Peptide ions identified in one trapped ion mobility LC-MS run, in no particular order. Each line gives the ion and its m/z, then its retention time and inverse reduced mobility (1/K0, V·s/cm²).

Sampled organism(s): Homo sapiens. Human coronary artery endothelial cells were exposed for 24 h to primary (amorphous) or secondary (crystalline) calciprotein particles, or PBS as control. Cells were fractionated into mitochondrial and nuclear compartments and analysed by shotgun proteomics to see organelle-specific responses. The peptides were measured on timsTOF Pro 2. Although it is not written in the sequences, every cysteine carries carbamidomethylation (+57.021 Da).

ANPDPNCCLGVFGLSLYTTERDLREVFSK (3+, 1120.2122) RT 51.6 min; 1/K0 = 1.133
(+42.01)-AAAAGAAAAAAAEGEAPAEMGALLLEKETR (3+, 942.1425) RT 50.8 min; 1/K0 = 1.232
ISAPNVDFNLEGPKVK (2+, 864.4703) RT 32.0 min; 1/K0 = 1.092
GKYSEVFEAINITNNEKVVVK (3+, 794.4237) RT 34.7 min; 1/K0 = 1.014
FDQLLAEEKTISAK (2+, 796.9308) RT 24.6 min; 1/K0 = 1.103
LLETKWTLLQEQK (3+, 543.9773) RT 31.3 min; 1/K0 = 0.799
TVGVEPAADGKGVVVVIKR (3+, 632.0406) RT 24.1 min; 1/K0 = 0.930
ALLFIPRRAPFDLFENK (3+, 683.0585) RT 45.1 min; 1/K0 = 0.896
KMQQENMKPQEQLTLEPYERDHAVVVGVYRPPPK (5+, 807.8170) RT 27.2 min; 1/K0 = 1.019
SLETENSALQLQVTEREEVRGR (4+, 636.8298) RT 23.7 min; 1/K0 = 0.886
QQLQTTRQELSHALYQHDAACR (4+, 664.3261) RT 18.2 min; 1/K0 = 0.900
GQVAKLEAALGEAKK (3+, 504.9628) RT 17.1 min; 1/K0 = 0.820
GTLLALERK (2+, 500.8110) RT 15.6 min; 1/K0 = 0.864
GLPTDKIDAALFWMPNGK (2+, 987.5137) RT 46.1 min; 1/K0 = 1.162
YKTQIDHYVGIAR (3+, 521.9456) RT 16.9 min; 1/K0 = 0.800
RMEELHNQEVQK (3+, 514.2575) RT 7.7 min; 1/K0 = 0.799
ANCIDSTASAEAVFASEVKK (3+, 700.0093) RT 30.2 min; 1/K0 = 0.990
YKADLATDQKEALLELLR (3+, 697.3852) RT 39.8 min; 1/K0 = 0.840
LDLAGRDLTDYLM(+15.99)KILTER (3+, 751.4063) RT 50.7 min; 1/K0 = 0.997
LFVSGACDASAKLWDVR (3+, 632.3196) RT 36.0 min; 1/K0 = 0.906
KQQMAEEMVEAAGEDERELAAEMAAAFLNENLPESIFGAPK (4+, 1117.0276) RT 53.7 min; 1/K0 = 1.003
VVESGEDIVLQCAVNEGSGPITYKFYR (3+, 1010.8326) RT 42.5 min; 1/K0 = 1.125
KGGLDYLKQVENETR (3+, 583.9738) RT 24.0 min; 1/K0 = 0.849
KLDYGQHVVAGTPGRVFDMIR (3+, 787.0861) RT 32.1 min; 1/K0 = 1.004
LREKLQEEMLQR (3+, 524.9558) RT 14.0 min; 1/K0 = 0.778
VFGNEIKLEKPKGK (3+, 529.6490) RT 12.9 min; 1/K0 = 0.861
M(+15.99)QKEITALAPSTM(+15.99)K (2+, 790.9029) RT 13.2 min; 1/K0 = 1.040
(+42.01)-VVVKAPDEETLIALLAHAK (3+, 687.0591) RT 50.1 min; 1/K0 = 0.958
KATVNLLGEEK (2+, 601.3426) RT 13.9 min; 1/K0 = 0.930
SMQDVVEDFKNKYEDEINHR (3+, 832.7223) RT 36.3 min; 1/K0 = 1.011
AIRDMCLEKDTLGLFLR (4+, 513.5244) RT 41.9 min; 1/K0 = 0.830
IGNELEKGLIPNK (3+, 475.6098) RT 22.3 min; 1/K0 = 0.787
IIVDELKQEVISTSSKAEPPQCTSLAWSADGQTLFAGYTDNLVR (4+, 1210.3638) RT 49.6 min; 1/K0 = 1.031
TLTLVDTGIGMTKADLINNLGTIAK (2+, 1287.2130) RT 48.2 min; 1/K0 = 1.404
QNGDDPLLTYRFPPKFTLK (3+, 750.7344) RT 40.0 min; 1/K0 = 0.940
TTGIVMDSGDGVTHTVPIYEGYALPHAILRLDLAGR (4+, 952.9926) RT 47.7 min; 1/K0 = 1.170
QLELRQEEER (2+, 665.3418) RT 10.0 min; 1/K0 = 0.968
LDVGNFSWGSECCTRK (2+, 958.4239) RT 28.3 min; 1/K0 = 1.136
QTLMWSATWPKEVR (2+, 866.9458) RT 34.2 min; 1/K0 = 1.135
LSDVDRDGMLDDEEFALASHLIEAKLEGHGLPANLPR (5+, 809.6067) RT 49.0 min; 1/K0 = 1.040
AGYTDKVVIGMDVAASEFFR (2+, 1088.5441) RT 47.7 min; 1/K0 = 1.234
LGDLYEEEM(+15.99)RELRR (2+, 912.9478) RT 20.7 min; 1/K0 = 1.116
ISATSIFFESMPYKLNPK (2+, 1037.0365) RT 44.7 min; 1/K0 = 1.268
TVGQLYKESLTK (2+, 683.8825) RT 15.6 min; 1/K0 = 1.000
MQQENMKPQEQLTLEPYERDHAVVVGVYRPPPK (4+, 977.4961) RT 29.4 min; 1/K0 = 1.117
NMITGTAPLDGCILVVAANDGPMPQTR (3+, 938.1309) RT 47.6 min; 1/K0 = 1.127
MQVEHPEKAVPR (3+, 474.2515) RT 9.6 min; 1/K0 = 0.832
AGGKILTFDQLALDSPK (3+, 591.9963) RT 36.0 min; 1/K0 = 0.859
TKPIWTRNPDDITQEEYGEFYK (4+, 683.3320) RT 32.0 min; 1/K0 = 0.877